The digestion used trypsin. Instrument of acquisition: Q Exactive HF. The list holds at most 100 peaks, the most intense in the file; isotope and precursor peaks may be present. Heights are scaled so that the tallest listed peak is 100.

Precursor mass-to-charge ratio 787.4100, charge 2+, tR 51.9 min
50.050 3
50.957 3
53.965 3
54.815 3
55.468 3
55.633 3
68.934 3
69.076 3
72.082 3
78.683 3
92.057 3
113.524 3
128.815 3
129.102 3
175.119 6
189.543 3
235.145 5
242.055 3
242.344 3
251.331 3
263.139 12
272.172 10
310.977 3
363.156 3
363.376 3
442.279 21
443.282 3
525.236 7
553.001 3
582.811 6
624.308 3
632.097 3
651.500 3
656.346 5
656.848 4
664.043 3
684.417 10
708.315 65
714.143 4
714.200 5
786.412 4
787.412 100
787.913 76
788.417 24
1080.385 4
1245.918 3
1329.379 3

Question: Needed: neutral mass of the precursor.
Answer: That works out to 1572.805 Da: (m/z − 1.00728) × 2.

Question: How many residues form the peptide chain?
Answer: Length: 14 residues.

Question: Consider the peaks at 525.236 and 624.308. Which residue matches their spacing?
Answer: They sit 99.072 apart, and that matches valine (V) (residue mass 99.068).

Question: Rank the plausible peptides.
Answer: {"VYFDVEHGGKPLGR": "99%"}

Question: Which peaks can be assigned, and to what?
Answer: y1 (175.119), y4 (442.279), y7 (684.417), y11++ (582.811), y12++ (656.346), b2 (263.139), b4 (525.236), b5 (624.308), a2 (235.145), precursor++ (787.412), Imm-V (72.082), y4 13C (443.282), y12++ 13C (656.848), precursor++ 13C (787.913), precursor++ 13C2 (788.417)

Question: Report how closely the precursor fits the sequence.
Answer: The calculated m/z comes out at 787.4097, for an error of +0.4 ppm.

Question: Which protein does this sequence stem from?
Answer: Peptidyl-prolyl cis-trans isomerase (CNAG_03486, J9VTG3), residues 47 to 60.

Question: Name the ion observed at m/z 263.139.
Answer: m/z 263.139, ion b2, the first 2 residues (VY), charge 1+.

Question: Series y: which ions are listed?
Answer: y1, y4, y7, y11 and y12.